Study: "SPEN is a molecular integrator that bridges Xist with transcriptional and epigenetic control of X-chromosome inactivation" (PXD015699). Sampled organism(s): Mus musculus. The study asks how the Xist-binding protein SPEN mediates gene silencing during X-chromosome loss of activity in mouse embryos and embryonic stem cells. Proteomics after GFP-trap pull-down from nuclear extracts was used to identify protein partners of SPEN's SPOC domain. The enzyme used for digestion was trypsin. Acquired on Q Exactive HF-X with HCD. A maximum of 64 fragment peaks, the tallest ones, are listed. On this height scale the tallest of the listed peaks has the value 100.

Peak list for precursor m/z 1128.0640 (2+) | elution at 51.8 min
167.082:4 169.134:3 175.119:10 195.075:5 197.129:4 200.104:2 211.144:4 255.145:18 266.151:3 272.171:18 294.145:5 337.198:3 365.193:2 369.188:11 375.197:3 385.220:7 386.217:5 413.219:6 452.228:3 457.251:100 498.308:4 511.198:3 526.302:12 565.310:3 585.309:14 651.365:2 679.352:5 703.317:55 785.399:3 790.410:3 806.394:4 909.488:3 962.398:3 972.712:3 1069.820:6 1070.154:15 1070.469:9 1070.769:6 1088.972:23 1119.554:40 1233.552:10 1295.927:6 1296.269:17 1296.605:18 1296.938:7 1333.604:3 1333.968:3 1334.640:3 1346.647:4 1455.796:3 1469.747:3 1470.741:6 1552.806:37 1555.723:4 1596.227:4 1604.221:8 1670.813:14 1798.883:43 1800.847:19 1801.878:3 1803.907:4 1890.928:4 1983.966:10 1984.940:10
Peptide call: AQTQRPNLIGLTSGDMDANPR (0.99)
Theoretical neutral mass: 2254.1124 Da | Mass error: +0.5 ppm | Intensity explained: 58% | From protein: RNA-binding protein 27 (Rbm27, Q5SFM8) | Position in protein: 511-531 | Organism: Mus musculus | Observed mass: 2254.113 Da | Order taken from the database: A1-Q2, T3-R5, P6-L8, G10-T12, S13-D15, M16-D17
Fragment ions: 175.12 is y1, 200.10 is b2, 255.15 is y2-NH3, 272.17 is y2, 369.19 is y3-NH3, 386.22 is y3, 457.25 is y4, 585.31 is b5, 703.32 is y6, 909.49 is b8, 962.40 is y9, 1119.55 is precursor-NH3^2, 1233.55 is y12, 1552.81 is b15, 1670.81 is y16, 1798.88 is b17, 1983.97 is b19